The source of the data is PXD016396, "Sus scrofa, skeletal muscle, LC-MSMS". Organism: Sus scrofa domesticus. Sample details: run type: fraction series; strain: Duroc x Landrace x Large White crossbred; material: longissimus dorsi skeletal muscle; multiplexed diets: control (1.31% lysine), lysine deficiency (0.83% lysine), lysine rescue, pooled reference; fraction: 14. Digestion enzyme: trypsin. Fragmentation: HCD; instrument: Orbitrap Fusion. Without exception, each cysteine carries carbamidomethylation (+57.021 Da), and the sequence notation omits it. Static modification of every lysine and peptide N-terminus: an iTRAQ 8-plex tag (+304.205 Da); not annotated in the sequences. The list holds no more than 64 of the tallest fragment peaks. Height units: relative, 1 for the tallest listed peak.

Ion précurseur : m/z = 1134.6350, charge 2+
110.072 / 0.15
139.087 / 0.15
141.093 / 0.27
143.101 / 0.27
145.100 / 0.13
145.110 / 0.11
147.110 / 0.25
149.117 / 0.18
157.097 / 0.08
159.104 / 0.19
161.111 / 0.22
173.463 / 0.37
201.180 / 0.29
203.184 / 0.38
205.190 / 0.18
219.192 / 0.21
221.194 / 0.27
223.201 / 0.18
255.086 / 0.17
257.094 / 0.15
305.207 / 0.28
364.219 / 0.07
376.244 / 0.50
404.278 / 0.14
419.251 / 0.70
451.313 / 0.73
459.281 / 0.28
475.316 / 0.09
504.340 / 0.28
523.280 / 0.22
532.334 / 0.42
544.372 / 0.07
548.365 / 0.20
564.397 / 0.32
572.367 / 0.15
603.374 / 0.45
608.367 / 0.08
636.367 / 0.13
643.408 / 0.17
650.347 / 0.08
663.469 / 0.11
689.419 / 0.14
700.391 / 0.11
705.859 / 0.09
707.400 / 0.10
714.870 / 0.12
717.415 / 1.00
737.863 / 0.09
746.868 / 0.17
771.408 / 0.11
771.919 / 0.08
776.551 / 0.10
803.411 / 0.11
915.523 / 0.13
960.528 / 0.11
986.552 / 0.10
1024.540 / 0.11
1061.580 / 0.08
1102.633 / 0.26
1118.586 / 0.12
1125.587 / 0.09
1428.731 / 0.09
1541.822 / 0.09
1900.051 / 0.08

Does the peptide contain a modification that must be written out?
Yes; oxidation on M2.

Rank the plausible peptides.
AM[Oxidation]IATSETHTELVIK
Probability correct: 0.99

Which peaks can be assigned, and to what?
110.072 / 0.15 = immonium H
139.087 / 0.15 = unassigned
141.093 / 0.27 = unassigned
143.101 / 0.27 = unassigned
145.100 / 0.13 = unassigned
145.110 / 0.11 = unassigned
147.110 / 0.25 = unassigned
149.117 / 0.18 = unassigned
157.097 / 0.08 = unassigned
159.104 / 0.19 = unassigned
161.111 / 0.22 = unassigned
173.463 / 0.37 = unassigned
201.180 / 0.29 = unassigned
203.184 / 0.38 = unassigned
205.190 / 0.18 = unassigned
219.192 / 0.21 = unassigned
221.194 / 0.27 = unassigned
223.201 / 0.18 = unassigned
255.086 / 0.17 = unassigned
257.094 / 0.15 = unassigned
305.207 / 0.28 = unassigned
364.219 / 0.07 = unassigned
376.244 / 0.50 = b1+
404.278 / 0.14 = unassigned
419.251 / 0.70 = unassigned
451.313 / 0.73 = y1+
459.281 / 0.28 = unassigned
475.316 / 0.09 = unassigned
504.340 / 0.28 = unassigned
523.280 / 0.22 = b2+
532.334 / 0.42 = unassigned
544.372 / 0.07 = unassigned
548.365 / 0.20 = unassigned
564.397 / 0.32 = y2+
572.367 / 0.15 = y7++
603.374 / 0.45 = unassigned
608.367 / 0.08 = a3+
636.367 / 0.13 = b3+
643.408 / 0.17 = b4-CH4SO+
650.347 / 0.08 = unassigned
663.469 / 0.11 = y3+
689.419 / 0.14 = unassigned
700.391 / 0.11 = unassigned
705.859 / 0.09 = unassigned
707.400 / 0.10 = b4+
714.870 / 0.12 = unassigned
717.415 / 1.00 = unassigned
737.863 / 0.09 = b11-H2O++
746.868 / 0.17 = b11++
771.408 / 0.11 = unassigned
771.919 / 0.08 = unassigned
776.551 / 0.10 = y4+
803.411 / 0.11 = b12++
915.523 / 0.13 = unassigned
960.528 / 0.11 = b7-CH4SO+
986.552 / 0.10 = unassigned
1024.540 / 0.11 = b7+
1061.580 / 0.08 = b8-CH4SO+
1102.633 / 0.26 = precursor-CH4SO++
1118.586 / 0.12 = unassigned
1125.587 / 0.09 = b8+
1428.731 / 0.09 = unassigned
1541.822 / 0.09 = unassigned
1900.051 / 0.08 = unassigned

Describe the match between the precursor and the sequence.
We calculate m/z 1134.6401, so the error is -4.5 ppm.

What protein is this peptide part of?
Titin (A0A480SN35), residues 24956 to 24970 (shared; other genes: 18).